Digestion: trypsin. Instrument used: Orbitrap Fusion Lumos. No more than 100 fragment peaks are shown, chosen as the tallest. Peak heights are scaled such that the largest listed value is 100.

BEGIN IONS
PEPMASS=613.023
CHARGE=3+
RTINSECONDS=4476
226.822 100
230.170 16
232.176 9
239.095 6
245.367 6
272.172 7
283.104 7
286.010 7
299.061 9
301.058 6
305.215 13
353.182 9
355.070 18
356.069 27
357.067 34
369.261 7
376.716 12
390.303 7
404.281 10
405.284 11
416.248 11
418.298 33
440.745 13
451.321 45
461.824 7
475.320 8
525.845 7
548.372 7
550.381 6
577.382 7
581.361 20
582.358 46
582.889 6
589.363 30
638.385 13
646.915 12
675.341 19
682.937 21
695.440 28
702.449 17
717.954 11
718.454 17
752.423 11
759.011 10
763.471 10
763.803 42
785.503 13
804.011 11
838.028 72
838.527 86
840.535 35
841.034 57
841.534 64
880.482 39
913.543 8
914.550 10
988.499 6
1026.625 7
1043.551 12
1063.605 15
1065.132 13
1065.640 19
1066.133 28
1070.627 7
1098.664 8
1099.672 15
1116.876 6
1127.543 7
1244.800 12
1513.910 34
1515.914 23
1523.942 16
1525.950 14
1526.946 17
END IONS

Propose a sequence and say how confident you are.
{"[TMTpro]-LYGNQYVIMK[TMTpro]": "99%"}

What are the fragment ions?
582.358 y2, 451.321 y1, 880.482 b5, 418.298 b1, 695.440 y3, 581.361 b2, 638.385 b3, 305.215 tag ion, 1043.551 b6, 752.423 b4, 390.303 a1

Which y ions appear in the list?
y1, y2 and y3.

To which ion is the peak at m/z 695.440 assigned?
At m/z 695.440 the ion is y3, which denotes the last 3 residues (IMK), charge 1+.